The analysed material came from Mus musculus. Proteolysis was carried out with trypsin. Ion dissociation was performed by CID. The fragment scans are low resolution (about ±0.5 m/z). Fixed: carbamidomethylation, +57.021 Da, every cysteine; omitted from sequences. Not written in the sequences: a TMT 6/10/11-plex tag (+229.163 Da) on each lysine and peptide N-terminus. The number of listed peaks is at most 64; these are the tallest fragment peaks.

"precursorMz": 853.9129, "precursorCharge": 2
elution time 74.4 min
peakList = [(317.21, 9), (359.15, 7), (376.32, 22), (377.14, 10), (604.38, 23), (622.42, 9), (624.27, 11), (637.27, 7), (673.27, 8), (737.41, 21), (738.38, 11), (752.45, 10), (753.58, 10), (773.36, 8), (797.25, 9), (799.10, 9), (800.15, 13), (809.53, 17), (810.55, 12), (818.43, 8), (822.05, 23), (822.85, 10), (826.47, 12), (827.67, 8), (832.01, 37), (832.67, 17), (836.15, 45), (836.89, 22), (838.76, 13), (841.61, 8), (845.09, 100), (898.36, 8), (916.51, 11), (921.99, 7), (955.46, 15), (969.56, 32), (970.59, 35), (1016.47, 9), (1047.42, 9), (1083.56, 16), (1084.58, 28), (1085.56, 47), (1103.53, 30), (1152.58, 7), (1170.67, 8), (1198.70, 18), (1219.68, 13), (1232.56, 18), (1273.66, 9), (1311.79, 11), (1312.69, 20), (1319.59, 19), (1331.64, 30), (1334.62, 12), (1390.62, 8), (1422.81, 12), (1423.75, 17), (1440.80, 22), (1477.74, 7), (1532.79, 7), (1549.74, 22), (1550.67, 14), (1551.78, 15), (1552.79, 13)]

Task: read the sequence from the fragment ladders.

The precursor appears at m/z 853.9129 with charge 2+; its neutral mass is 1705.811 Da.

In the y series, reading runs from the C-terminus and begins at water plus a proton (19.018):
y? 624.27: +605.25 = a gap of unknown composition
y? 752.45: +128.18 = Q
y? 1016.47: +264.02 = a gap that fits T + Y (order open)
y? 1103.53: +87.06 = S
y? 1232.56: +129.03 = E
y? 1319.59: +87.03 = S
y? 1390.62: +71.03 = A
Delta (MH+ - last y): 316.20 = S with the terminal +229.16

b ladder as read from the N-terminus, with a proton (1.007) as the base:
b1 317.21: +316.20 = S with the terminal +229.16
b? 604.38: +287.17 = a gap that fits M + R, or T + W (order open)
b? 955.46: +351.08 = a gap of unknown composition
b? 1083.56: +128.10 = Q
b? 1170.67: +87.11 = S
b? 1532.79: +362.12 = a gap of unknown composition
Last b -> MH+ - H2O (whole peptide): 156.02 = R

Reading, N- to C-terminus: SASES{264.02}QS{362.12}R (unresolved stretches are given as masses).

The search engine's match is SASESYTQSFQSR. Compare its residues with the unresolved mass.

264.02: YT, 264.111 by calculation
362.12: FQS, 362.159 by calculation
The whole peptide comes to 1705.811 Da, against 1705.811 measured.

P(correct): 0.99
Peak annotations:
317.21 b_1
604.38 b_4
624.27 y_5
673.27 b_5-H2O
752.45 y_6
826.47 a_6
845.09 p-H2O^2+
955.46 b_7
1016.47 y_8
1083.56 b_8
1103.53 y_9
1152.58 b_9-H2O
1170.67 b_9
1232.56 y_10
1319.59 y_11
1390.62 y_12
1532.79 b_12